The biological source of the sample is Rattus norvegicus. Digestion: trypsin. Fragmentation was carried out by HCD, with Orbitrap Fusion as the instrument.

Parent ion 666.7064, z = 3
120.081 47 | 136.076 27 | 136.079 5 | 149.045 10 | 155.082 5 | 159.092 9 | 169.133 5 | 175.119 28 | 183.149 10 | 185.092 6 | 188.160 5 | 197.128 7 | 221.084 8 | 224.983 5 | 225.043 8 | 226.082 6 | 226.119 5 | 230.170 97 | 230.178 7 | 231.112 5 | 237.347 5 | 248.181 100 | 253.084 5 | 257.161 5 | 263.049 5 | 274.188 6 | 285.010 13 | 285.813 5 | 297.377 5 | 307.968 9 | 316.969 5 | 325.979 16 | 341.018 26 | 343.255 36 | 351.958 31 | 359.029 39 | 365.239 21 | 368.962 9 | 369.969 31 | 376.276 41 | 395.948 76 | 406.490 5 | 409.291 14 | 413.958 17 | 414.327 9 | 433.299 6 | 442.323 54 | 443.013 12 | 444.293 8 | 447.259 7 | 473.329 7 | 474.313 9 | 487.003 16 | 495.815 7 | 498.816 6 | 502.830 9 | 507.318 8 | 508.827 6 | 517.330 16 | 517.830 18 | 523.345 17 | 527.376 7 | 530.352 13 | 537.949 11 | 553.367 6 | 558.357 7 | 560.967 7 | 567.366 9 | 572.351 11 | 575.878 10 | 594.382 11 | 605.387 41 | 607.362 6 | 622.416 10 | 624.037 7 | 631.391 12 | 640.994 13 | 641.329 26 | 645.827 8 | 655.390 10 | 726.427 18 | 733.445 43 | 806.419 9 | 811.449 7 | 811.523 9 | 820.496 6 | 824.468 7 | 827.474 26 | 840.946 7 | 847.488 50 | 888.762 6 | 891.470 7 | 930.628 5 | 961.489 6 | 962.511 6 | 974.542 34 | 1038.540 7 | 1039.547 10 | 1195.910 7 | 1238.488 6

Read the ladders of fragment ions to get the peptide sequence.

The precursor, m/z 666.7064 with charge state 3+, has neutral mass 1997.097 Da.

y ladder as read from the C-terminus, with water plus a proton (19.018) as the base:
y1 175.119: +156.101 = R
y2 274.188: +99.069 = V
y4 444.293: +170.105 = a gap (could be A + V, or G + L/I, in either order)
y5 572.351: +128.058 = Q
y? 891.470: +319.119 = residues left unassigned
y? 1038.540: +147.070 = F
From the end of the y ladder to the whole peptide (MH+): 959.56 = residues left unassigned

The b ladder begins at 1.007 (a proton) and is read from the N-terminus:
b1 343.255: +342.248 = L/I with the terminal +229.16
b2 442.323: +99.068 = V
b3 605.387: +163.064 = Y
b4 733.445: +128.058 = Q
b5 847.488: +114.043 = N

b 847.488 plus y 1038.540 differs from the neutral mass plus two protons by 113.08 = L/I

From these steps alone: (+229.16)-LVYQNLF<319.119>Q<170.105>VR. Mass does not tell L from I, so L stands for either.

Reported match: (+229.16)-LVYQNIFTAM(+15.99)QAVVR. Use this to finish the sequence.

Gap 319.119 -> TAM(+15.99) (319.120)
Gap 170.105 -> AV (170.106)
Peptide mass: 1997.097 Da (calculated).

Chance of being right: 0.99
Peak annotations: 230.170 intact tag | 442.323 b2 | 847.488 b5 | 120.081 immonium F | 733.445 b4 | 605.387 b3 | 343.255 b1 | 974.542 y9-CH4SO | 175.119 y1 | 136.076 immonium Y | 827.474 y8-CH4SO | 726.427 y7-CH4SO | 572.351 y5 | 655.390 y6-CH4SO | 414.327 a2 | 444.293 y4 | 891.470 y8 | 1038.540 y9 | 274.188 y2 | 257.161 y2-NH3